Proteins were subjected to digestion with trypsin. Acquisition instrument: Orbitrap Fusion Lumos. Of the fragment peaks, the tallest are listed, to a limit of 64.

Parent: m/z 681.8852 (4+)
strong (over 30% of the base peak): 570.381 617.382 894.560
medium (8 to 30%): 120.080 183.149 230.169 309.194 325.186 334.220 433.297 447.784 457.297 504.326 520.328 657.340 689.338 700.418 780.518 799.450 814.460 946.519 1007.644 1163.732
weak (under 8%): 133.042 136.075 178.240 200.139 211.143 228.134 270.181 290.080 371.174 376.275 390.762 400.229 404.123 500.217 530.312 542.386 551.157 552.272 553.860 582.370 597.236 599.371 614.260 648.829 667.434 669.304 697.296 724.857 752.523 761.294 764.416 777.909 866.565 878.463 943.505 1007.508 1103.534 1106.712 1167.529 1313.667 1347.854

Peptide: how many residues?
Number of residues: 21.

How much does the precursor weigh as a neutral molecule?
2723.512 Da, where the mass equals 4 times (m/z − 1.00728).

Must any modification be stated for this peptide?
Yes, the following: a TMT 6/10/11-plex tag on the N-terminus, carbamidomethylation on C14, oxidation on M17 and a TMT 6/10/11-plex tag on K21.

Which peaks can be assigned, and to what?
617.382 y4+
894.560 b6+
570.381 b3+
780.518 b5+
689.338 y10++
1007.644 b7+
325.186 internal NLP
457.297 b2+
520.328 y3+
433.297 y2+
183.149 internal LP-CO
230.169 cleaved tag
1163.732 b9+
657.340 y10-CH4SO++
309.194 y4++
700.418 y5-CH4SO+
814.460 y6-CH4SO+
761.294 internal PLC(+57.02)ENM(+15.99)
371.174 internal PLC(+57.02)
376.275 y1+
500.217 internal PLC(+57.02)E
542.386 a3+
404.123 internal C(+57.02)EN
270.181 internal IVG
752.523 a5+
614.260 internal PLC(+57.02)EN
943.505 y7-CH4SO+
764.416 y5+
211.143 internal LP
1313.667 y10-CH4SO+
878.463 y6+
667.434 b4+
866.565 a6+
724.857 y11++
1103.534 y8-CH4SO+
551.157 internal C(+57.02)ENM(+15.99)
290.080 internal C(+57.02)E
1167.529 y8+
1106.712 b8+
1347.854 b11+
133.042 Imm-C(cam)
599.371 y4-H2O+
200.139 internal NL-CO
1007.508 y7+
228.134 internal NL

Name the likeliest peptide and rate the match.
(+229.16)-LNLPINIVGLAPLC(+57.02)ENM(+15.99)PSGK(+229.16)
Confidence: 99%